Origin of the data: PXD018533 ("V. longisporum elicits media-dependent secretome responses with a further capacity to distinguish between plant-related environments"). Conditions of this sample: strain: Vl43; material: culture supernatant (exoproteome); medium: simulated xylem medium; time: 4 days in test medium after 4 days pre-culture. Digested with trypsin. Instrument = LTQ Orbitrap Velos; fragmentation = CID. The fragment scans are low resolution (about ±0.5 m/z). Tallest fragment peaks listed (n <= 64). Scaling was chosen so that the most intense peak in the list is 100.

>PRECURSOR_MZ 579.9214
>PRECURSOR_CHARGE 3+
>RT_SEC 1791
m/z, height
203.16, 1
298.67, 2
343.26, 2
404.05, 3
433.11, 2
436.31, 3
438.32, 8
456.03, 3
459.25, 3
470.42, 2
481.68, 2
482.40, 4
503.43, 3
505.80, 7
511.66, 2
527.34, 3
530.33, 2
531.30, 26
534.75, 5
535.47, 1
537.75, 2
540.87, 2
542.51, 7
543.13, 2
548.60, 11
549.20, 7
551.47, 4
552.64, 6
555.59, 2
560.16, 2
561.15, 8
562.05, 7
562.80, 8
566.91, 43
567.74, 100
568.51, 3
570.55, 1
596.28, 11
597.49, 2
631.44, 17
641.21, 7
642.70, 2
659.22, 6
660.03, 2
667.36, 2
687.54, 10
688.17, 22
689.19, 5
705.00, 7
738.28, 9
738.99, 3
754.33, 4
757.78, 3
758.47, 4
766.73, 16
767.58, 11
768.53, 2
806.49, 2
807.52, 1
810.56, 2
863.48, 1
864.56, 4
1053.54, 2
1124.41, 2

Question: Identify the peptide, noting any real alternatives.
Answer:
* ETVM[Oxidation]TVWHAAC[Carbamidomethyl]TC[Carbamidomethyl]R (99%)

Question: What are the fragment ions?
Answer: 436.31 is y3 | 596.28 is y4 | 738.28 is y6 | 438.32 is y7(2+) | 531.30 is y8(2+) | 631.44 is y10(2+) | 705.00 is y11(2+) | 754.33 is y12(2+) | 863.48 is b7 | 459.25 is b4-H2O | 659.22 is b6-H2O | 562.80 is b10-H2O(2+) | 660.03 is b6-H2O+i

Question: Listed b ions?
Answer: b7.

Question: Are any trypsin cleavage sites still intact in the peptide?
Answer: No, none.